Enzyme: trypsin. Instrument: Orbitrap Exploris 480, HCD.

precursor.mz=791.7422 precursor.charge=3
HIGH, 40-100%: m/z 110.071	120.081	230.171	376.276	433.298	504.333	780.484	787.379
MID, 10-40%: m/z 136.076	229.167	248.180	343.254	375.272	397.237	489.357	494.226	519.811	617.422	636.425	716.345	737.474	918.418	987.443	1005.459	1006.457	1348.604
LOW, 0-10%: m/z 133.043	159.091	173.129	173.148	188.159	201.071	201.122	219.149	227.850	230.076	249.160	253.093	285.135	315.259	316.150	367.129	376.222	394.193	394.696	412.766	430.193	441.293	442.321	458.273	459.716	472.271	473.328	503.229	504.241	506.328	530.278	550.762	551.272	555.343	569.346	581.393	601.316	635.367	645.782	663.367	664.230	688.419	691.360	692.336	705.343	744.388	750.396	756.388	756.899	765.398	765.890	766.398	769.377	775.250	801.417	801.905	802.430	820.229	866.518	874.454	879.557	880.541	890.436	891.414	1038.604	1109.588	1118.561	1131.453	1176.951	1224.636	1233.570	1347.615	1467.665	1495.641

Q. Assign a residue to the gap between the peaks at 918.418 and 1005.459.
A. The gap amounts to 87.041; the matching residue is serine (S) at residue mass 87.032.

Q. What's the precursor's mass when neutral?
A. The value is 2372.205 Da, the product of (m/z − 1.00728) and 3.

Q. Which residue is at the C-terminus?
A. Residue: lysine (K).

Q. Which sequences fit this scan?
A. [TMT6plex]-NGEADAMSLDGGFVYIAGK[TMT6plex] [very strong, 99%]

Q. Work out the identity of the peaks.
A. y1 = 376.276 | y2 = 433.298 | y3 = 504.333 | y4 = 617.422 | y5 = 780.484 | y6 = 879.557 | b3 = 530.278 | b4 = 601.316 | b5 = 716.345 | b6 = 787.379 | b7 = 918.418 | b8 = 1005.459 | b10 = 1233.570 | b12 = 1347.615 | b6-H2O = 769.377 | b8-H2O = 987.443 | DGG internal = 230.076 | SLD internal = 316.150 | VYI internal = 376.222 | immonium F = 120.081 | immonium Y = 136.076 | whole tag = 230.171 | b8 M+1 = 1006.457

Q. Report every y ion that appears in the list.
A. y1, y2, y3, y4, y5 and y6.

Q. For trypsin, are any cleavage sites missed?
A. Count: 0.